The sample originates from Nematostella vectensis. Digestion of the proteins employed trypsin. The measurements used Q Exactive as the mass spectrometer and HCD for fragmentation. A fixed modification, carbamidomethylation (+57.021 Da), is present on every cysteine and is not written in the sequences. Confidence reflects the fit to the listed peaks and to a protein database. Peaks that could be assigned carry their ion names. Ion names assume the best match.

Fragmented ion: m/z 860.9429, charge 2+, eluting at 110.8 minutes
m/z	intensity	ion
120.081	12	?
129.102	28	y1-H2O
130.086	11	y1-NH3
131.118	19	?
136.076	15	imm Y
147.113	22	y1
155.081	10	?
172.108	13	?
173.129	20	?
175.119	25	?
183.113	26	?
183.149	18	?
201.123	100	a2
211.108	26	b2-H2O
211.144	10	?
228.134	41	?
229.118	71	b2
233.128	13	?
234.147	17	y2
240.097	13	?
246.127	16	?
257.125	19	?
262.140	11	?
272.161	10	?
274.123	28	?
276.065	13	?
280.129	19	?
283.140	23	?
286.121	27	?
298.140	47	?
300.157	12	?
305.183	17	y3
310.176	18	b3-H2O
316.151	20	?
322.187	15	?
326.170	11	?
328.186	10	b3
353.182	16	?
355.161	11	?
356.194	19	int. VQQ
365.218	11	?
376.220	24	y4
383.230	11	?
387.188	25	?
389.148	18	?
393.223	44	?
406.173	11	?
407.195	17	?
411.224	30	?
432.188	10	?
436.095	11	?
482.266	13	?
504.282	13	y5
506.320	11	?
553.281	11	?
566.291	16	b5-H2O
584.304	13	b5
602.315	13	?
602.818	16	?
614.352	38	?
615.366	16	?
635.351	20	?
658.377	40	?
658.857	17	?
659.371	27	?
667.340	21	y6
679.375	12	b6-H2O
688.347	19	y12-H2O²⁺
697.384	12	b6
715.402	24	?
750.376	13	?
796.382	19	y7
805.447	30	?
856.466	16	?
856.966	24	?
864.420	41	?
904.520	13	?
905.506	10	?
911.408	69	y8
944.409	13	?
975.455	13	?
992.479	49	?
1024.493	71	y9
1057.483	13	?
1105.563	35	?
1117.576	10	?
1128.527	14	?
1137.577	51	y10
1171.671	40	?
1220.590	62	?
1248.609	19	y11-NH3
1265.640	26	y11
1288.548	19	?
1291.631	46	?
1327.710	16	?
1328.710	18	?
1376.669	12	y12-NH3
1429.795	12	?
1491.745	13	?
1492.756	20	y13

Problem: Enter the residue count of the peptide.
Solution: The peptide is 15 residues long.

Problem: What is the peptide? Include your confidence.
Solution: EVVQQLIDEYQAASK
Confidence in the match: very high